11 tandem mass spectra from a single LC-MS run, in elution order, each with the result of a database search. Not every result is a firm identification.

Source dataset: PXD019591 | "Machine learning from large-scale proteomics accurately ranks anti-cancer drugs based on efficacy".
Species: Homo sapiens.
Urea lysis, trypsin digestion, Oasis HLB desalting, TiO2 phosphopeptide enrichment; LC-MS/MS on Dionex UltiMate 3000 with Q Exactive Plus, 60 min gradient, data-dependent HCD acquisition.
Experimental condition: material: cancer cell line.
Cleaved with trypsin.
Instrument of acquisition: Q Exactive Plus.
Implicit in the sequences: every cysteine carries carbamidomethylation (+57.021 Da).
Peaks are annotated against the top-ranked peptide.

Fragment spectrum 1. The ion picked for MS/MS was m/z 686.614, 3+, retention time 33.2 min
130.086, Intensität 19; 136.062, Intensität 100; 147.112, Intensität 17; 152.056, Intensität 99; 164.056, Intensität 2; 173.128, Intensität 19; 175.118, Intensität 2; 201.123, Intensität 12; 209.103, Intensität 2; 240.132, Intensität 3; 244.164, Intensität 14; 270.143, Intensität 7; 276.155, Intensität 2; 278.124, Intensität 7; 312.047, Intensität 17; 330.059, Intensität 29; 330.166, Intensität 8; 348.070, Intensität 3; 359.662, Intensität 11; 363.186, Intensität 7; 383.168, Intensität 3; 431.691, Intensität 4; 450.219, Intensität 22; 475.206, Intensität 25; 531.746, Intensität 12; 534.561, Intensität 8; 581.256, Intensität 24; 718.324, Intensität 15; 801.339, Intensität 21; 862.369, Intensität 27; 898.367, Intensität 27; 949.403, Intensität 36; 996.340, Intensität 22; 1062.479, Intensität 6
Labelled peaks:
  130.086 y1-NH3
  147.112 y1
  173.128 a2
  201.123 b2
  209.103 int. AH
  270.143 b3-H2O
  276.155 y2
  359.662 y6 2+
  363.186 y3
  383.168 int. SSAH
  431.691 y8 2+
  450.219 y4
  475.206 y9 2+
  531.746 y10 2+
  581.256 y5
  718.324 y6
  801.339 y15-H3PO4 2+
  862.369 y8
  898.367 b9-H3PO4
  949.403 y9
  996.340 b9
  1062.479 y10
Best hit: LSSAHS[Phospho]MSDLSGSHMSSEK
Certainty: likely, 65%
Also possible: LSSAHSMS[Phospho]DLSGSHMSSEK - long shot, 20%; LSS[Phospho]AHSMSDLSGSHMSSEK - long shot, 10%

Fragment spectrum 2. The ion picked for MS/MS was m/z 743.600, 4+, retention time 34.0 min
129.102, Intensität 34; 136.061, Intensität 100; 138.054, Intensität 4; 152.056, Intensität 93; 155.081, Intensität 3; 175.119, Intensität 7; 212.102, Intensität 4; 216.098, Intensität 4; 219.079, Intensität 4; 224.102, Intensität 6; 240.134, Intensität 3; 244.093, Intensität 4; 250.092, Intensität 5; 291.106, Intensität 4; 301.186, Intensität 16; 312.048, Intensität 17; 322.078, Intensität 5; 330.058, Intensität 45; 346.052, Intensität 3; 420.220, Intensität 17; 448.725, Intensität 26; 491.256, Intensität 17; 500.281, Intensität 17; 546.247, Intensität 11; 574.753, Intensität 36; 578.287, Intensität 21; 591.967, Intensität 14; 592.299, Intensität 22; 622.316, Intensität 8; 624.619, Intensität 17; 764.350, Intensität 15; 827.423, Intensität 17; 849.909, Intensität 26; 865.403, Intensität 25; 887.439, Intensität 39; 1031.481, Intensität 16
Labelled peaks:
  175.119 y1
  216.098 int. SAG
  301.186 a3
  420.220 y4
  491.256 y5
  546.247 y11 2+
  578.287 y6
  764.350 y8
  849.909 y16 2+
  865.403 y9
Best hit: AEKPPLSASS[Phospho]PQQRPPEPETGESAGTSR
Certainty: toss-up, 55%
Also possible: AEKPPLS[Phospho]ASSPQQRPPEPETGESAGTSR - long shot, 20%; AEKPPLSAS[Phospho]SPQQRPPEPETGESAGTSR - long shot, 15%

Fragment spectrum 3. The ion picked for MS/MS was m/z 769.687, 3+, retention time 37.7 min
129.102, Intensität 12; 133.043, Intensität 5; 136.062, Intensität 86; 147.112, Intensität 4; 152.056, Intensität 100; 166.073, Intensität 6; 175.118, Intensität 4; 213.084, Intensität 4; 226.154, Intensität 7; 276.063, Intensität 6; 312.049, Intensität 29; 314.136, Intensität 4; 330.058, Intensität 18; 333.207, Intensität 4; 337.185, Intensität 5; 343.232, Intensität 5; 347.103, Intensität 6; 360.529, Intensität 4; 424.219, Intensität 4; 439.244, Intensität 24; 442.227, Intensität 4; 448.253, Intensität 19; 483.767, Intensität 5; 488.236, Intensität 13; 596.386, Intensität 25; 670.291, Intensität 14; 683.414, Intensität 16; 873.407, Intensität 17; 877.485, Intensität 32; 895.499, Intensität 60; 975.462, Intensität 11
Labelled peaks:
  129.102 y1-H2O
  133.043 Imm-C(cam)
  147.112 y1
  226.154 b2
  314.136 int. PES
  333.207 y6-H3PO4 2+
  337.185 b3-H2O
  343.232 y3
  347.103 int. CDA
  424.219 b4-H2O
  439.244 y8-H3PO4 2+
  442.227 b4
  488.236 y8 2+
  596.386 y5
  873.407 b8
  877.485 y8-H3PO4
  975.462 y8
Best hit: KPESPYGNLCDAPDS[Phospho]PRPVK
Certainty: very likely, 85%
Also possible: another sequence or form - long shot, 15%

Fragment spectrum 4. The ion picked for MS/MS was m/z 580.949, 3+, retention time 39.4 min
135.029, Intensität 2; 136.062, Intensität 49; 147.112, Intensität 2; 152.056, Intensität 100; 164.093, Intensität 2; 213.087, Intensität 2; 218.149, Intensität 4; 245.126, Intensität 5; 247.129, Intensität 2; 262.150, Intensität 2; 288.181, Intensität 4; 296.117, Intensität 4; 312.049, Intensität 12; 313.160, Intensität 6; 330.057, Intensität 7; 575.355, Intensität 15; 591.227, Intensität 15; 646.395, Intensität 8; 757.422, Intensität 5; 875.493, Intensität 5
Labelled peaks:
  147.112 y1
  218.149 y2
  288.181 y5 2+
  296.117 b5-H2O 2+
  313.160 b3-H3PO4
  575.355 y5
  591.227 b5-H2O
  646.395 y6
  757.422 y7-NH3
  875.493 y8
Best hit: RSS[Phospho]PTQETQAPFIAK
Certainty: likely, 70%
Also possible: RS[Phospho]SPTQETQAPFIAK - long shot, 15%

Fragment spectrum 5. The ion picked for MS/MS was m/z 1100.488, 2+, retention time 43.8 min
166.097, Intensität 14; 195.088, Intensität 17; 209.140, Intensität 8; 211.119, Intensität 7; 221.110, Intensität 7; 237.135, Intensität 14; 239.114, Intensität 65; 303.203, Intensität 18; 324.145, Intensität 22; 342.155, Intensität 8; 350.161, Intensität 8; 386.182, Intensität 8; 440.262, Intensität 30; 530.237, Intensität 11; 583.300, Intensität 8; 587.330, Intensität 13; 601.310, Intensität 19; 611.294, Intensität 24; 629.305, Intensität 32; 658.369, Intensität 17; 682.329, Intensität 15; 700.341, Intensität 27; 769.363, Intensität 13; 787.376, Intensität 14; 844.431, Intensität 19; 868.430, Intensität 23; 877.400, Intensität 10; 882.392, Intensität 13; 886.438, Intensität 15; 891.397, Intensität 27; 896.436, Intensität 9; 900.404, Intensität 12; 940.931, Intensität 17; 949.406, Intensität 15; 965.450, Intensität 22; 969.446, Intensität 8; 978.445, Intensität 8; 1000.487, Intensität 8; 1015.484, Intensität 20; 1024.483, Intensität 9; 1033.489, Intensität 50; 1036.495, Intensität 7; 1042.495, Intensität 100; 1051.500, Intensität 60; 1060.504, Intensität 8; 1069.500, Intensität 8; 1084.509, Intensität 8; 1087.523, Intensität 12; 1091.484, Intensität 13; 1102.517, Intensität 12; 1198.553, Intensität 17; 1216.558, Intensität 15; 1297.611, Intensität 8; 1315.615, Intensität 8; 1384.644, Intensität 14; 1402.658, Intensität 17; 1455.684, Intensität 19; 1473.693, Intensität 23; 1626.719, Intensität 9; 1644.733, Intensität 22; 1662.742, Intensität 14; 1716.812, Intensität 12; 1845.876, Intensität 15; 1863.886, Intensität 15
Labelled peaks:
  209.140 int. HV-CO
  211.119 a2
  237.135 int. HV
  239.114 b2
  303.203 y3
  386.182 b3
  440.262 y4
  530.237 b5
  587.330 y5
  601.310 a6
  611.294 b6-H2O
  629.305 b6
  658.369 y6
  682.329 b7-H2O
  700.341 b7
  769.363 b8-H2O
  787.376 b8
  844.431 y8
  868.430 b9-H2O
  886.438 b9
  900.404 b18-H3PO4 2+
  978.445 b20-H3PO4 2+
  1000.487 y10-H3PO4
  1015.484 b10
  1051.500 precursor-H3PO4 2+
  1084.509 b11-H2O
  1087.523 y11-H3PO4
  1091.484 precursor-H2O 2+
  1102.517 b11
  1216.558 y12-H3PO4
  1402.658 y14-H3PO4
  1473.693 y15-H3PO4
  1662.742 b17-H3PO4
  1716.812 y18-H3PO4
  1863.886 y19-H3PO4
Best hit: HTFSGVASVESSS[Phospho]GEAFHVGK
Certainty: likely, 75%
Also possible: HTFSGVASVESS[Phospho]SGEAFHVGK - long shot, 20%

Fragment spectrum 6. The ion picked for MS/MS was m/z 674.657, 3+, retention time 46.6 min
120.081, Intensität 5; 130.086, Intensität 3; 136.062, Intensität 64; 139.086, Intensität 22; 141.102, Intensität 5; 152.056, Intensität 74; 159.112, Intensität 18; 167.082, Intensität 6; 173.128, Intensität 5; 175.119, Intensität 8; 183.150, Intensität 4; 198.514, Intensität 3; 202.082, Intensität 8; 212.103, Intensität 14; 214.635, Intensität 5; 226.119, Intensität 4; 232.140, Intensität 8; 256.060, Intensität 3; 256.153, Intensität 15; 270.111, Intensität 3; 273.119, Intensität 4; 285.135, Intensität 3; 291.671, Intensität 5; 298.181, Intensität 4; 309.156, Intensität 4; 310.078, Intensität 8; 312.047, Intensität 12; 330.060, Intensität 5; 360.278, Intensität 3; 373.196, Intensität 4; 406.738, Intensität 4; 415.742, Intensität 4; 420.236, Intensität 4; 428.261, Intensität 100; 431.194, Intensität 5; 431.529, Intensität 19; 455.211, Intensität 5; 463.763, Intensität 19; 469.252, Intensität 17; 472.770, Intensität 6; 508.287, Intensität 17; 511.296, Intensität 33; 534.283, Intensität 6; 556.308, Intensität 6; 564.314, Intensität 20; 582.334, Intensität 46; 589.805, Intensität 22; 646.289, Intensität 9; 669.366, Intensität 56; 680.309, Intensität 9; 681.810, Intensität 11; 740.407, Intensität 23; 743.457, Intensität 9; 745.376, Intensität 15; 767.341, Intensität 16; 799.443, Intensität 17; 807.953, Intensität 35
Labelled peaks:
  175.119 y1
  202.082 int. SN
  212.103 b3-H3PO4
  214.635 y4 2+
  232.140 y2
  256.153 y5-H3PO4 2+
  273.119 int. SNA
  291.671 y6-H3PO4 2+
  309.156 b4-H3PO4
  310.078 b3
  428.261 y4
  511.296 y5-H3PO4
  582.334 y6-H3PO4
  669.366 y7-H3PO4
  680.309 y6
  740.407 y8-H3PO4
  767.341 y7
  807.953 y16-H3PO4 2+
Best hit: AAS[Phospho]PPRPLLSNASAT[Phospho]PVGR
Certainty: near certain, 99%

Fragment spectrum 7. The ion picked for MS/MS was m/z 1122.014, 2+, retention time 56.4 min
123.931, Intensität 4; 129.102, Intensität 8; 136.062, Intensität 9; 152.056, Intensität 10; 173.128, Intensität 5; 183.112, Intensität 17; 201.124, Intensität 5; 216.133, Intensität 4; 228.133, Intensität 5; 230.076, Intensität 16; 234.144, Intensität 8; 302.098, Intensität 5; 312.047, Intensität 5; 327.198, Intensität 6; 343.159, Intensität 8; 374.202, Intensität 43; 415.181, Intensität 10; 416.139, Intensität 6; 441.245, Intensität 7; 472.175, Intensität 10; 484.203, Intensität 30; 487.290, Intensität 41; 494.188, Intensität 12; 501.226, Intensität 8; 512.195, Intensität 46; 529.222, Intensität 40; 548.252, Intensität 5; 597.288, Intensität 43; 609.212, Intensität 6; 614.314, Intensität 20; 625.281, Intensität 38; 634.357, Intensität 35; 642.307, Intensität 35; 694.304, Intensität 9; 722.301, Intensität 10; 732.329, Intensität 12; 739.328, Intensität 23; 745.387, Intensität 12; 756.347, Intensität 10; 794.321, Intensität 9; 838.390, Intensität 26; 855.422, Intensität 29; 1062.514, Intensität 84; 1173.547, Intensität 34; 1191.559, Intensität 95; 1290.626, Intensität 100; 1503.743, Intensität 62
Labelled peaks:
  129.102 y1-H2O
  216.133 y2-H2O
  228.133 int. NI
  230.076 int. DN
  234.144 y2
  302.098 int. GED
  327.198 int. INV
  343.159 int. DNI
  374.202 y4-H3PO4
  415.181 b4
  416.139 int. GEDN
  441.245 int. NINV
  472.175 y4
  487.290 y5-H3PO4
  501.226 a5
  512.195 b5-NH3
  529.222 b5
  614.314 a6
  625.281 b6-NH3
  634.357 y6-H3PO4
  642.307 b6
  732.329 y6
  739.328 b7-NH3
  756.347 b7
  838.390 b8-NH3
  855.422 b8
  1062.514 y10-H3PO4
  1191.559 y11-H3PO4
  1290.626 y12-H3PO4
  1503.743 y14-H3PO4
Best hit: LGEDNINVVEGNEQFIS[Phospho]ASK
Certainty: likely, 65%
Also possible: LGEDNINVVEGNEQFISAS[Phospho]K - long shot, 35%

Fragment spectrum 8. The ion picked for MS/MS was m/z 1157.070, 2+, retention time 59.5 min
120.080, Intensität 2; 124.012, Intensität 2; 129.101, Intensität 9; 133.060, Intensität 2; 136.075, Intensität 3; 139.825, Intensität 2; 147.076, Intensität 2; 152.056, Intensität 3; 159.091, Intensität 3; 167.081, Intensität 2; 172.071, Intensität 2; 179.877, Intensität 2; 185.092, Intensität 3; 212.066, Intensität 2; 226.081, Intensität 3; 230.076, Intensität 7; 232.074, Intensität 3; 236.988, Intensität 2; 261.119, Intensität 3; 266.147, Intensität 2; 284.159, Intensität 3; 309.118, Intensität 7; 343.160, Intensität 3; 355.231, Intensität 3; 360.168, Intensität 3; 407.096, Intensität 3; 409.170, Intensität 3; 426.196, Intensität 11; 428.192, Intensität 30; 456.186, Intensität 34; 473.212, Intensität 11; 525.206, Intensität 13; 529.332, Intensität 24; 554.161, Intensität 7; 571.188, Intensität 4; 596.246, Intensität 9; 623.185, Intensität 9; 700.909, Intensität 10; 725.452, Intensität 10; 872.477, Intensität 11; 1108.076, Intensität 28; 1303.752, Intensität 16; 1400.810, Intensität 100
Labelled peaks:
  120.080 Imm-F
  129.101 y1-H2O
  167.081 int. PS-H2O
  185.092 int. PS
  232.074 int. CA
  266.147 int. SPV-H2O
  284.159 int. SPV
  309.118 b3-H3PO4
  360.168 int. CAK
  407.096 b3
  456.186 b4-H3PO4
  529.332 y5
  554.161 b4
  700.909 y14 2+
  725.452 y7
  1108.076 precursor-H3PO4 2+
  1303.752 y13
  1400.810 y14
Best hit: [Gln->pyro-Glu]-QQS[Phospho]FCAKPPPSPLSPVPSVVK
Certainty: very likely, 90%

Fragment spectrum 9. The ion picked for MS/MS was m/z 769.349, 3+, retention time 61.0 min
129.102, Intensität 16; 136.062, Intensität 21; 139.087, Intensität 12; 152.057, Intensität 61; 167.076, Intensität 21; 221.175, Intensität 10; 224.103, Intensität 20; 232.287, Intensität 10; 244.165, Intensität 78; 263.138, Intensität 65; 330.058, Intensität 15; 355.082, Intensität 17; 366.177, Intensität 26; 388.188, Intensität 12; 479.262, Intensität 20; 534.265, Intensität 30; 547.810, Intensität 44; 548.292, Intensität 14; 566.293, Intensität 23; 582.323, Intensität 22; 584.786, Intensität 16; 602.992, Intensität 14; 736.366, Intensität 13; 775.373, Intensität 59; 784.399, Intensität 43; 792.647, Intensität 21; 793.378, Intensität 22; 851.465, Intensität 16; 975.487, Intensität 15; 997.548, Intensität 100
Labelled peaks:
  129.102 y1-H2O
  244.165 y2
  366.177 b3
  479.262 b4
  547.810 y10 2+
  548.292 b5-H2O
  566.293 b5
  582.323 y11-H3PO4 2+
  793.378 b8-H3PO4
  997.548 y9
Best hit: IDHLSSS[Phospho]APGS[Phospho]PPDLLESVPK
Certainty: toss-up, 50%
Also possible: IDHLSS[Phospho]SAPGS[Phospho]PPDLLESVPK - long shot, 30%; another sequence or form - long shot, 20%

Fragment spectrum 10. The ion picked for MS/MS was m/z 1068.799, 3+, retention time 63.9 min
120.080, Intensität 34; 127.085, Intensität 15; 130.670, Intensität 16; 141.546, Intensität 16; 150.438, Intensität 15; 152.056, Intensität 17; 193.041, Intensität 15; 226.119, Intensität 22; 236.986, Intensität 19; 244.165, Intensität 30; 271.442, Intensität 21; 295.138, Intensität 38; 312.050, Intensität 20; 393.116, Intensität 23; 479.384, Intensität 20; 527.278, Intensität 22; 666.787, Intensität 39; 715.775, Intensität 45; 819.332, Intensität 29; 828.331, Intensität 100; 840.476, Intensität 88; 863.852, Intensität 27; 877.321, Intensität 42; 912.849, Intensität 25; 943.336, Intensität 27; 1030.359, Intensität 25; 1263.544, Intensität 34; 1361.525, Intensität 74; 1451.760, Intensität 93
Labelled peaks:
  120.080 Imm-F
  226.119 int. PQ
  244.165 y2
  393.116 int. PQS[Phospho]
  715.775 y14-H3PO4 2+
  828.331 y16-H3PO4 2+
  840.476 b8
  863.852 y17-H3PO4 2+
  877.321 y16 2+
  912.849 y17 2+
  943.336 y9
  1030.359 y10
  1263.544 y13-H3PO4
  1361.525 y13
  1451.760 b14
Best hit: KPSLVSDLPWEGAAPQS[Phospho]PSFSGSEDSGS[Phospho]PK
Certainty: likely, 65%
Also possible: KPSLVSDLPWEGAAPQS[Phospho]PSFSGSEDS[Phospho]GSPK - long shot, 15%; KPSLVSDLPWEGAAPQS[Phospho]PSFSGS[Phospho]EDSGSPK - long shot, 5%

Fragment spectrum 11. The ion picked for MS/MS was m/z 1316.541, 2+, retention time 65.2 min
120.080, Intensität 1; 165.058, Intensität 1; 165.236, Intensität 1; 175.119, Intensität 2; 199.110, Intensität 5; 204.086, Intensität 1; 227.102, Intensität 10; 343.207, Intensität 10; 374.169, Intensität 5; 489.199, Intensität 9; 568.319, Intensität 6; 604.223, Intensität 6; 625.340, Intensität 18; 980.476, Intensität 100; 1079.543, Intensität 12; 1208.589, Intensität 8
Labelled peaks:
  120.080 Imm-F
  175.119 y1
  227.102 int. PE
  343.207 y3
  374.169 int. FPE
  489.199 int. PEFD
  568.319 y6
  604.223 int. PEFDD
  625.340 y7
  980.476 y10
  1079.543 y11
  1208.589 y12
Best hit: LFPEFDDS[Phospho]DYDEVPEEGPGAPAR
Certainty: likely, 70%
Also possible: LFPEFDDSDY[Phospho]DEVPEEGPGAPAR - long shot, 20%